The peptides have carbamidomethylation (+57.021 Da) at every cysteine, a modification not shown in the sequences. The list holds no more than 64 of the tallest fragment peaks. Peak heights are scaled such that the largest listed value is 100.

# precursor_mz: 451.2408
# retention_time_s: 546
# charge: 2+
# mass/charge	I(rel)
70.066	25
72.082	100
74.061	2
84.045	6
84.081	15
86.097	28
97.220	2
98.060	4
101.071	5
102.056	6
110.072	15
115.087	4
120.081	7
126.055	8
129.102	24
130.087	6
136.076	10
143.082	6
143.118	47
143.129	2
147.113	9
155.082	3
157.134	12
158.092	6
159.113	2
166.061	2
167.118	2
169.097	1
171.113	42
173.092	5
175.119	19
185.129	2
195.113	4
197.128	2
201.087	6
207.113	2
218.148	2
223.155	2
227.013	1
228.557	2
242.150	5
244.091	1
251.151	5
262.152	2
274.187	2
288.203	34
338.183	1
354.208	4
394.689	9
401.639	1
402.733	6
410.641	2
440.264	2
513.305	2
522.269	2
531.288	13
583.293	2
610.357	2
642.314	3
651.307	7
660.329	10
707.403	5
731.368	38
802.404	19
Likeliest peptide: VAAEQDLR [99%]
Modifications: none; Chemical formula: C37H64N12O14; Calculated mass: 900.4665 Da; Precursor error: +0.6 ppm; Explained intensity: 65%; Bonds covered: 6 of 7; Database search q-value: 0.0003; From protein: Dipeptidyl-peptidase (MXAN_3774, Q1D5W7); Residues whose order the peaks leave open: Q5-D6
Identified fragments: 175.119: y1 +R | 288.203: y2 +L | 531.288: y4 +QD | 660.329: y5 +E | 731.368: y6 +A | 802.404: y7 +A | 171.113: b2 +VA | 242.150: b3 +A | 158.092: y1-NH3 | 642.314: y5-H2O | 143.118: a2 | 115.087: internal AA-CO | 143.082: internal AA | 173.092: internal AE-CO | 201.087: internal AE | 244.091: internal QD | 72.082: imm V | 84.045: imm E-H2O | 86.097: imm L/I | 101.071: imm Q | 102.056: imm E

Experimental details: The sample is from Myxococcus xanthus DK 1622. Sample details: strain: DK1622 derivative. Proteins were cut into peptides with trypsin. Data were collected on Q Exactive.